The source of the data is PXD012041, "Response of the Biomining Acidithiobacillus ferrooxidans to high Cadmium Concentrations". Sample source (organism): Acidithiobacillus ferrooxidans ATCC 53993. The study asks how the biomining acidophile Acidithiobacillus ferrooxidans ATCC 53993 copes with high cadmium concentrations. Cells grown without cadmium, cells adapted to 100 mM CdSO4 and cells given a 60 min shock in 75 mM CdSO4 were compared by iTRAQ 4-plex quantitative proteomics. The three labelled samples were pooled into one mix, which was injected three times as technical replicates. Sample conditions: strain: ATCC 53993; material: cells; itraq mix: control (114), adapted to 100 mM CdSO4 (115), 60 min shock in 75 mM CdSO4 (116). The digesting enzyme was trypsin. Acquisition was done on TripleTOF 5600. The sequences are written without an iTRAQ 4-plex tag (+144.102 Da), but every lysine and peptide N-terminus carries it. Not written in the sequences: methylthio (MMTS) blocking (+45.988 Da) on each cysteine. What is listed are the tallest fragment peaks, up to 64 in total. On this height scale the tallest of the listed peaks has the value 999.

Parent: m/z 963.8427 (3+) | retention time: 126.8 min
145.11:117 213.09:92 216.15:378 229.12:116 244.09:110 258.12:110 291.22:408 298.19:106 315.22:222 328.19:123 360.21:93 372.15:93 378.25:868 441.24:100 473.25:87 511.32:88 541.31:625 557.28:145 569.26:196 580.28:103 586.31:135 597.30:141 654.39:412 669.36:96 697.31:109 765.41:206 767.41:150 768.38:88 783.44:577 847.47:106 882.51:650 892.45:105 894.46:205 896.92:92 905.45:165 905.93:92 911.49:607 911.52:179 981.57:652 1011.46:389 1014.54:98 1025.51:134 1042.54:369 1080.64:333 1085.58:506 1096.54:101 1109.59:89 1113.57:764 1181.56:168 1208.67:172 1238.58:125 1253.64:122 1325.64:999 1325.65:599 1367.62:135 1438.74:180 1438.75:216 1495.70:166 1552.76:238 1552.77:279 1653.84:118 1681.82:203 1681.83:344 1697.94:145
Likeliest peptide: AVPVREDMAPDLNEQVVVELYSK, probability 0.99
Mods: only the fixed ones | Formula: C122[13C]6H209N31[15N]2O40S | Monoisotopic mass: 2888.5197 Da | Backbone bonds with an ion: 15 of 22 | Source protein: Small ribosomal subunit protein uS4 (rpsD, B5EM98) | Residues: 186-208 | Species: Acidithiobacillus ferrooxidans
Fragment assignments: 378.25 y2, 541.31 y3, 654.39 y4, 783.44 y5, 882.51 y6, 981.57 y7, 1080.64 y8, 669.36 y10^2+, 315.22 b2, 911.52 b7, 1042.54 b8, 1113.57 b9, 1325.65 b11, 1438.75 b12, 1552.77 b13, 1681.83 b14, 905.45 b15^2+, 1025.51 b8-NH3, 1096.54 b9-NH3, 597.30 b10-NH3^2+, 768.38 b13-NH3^2+, 896.92 b15-NH3^2+, 1109.59 b19-H2O^2+, 1085.58 a9, 1653.84 a14, 213.09 PD internal, 328.19 VVE internal, 372.15 NEQ internal, 569.26 PDLNE internal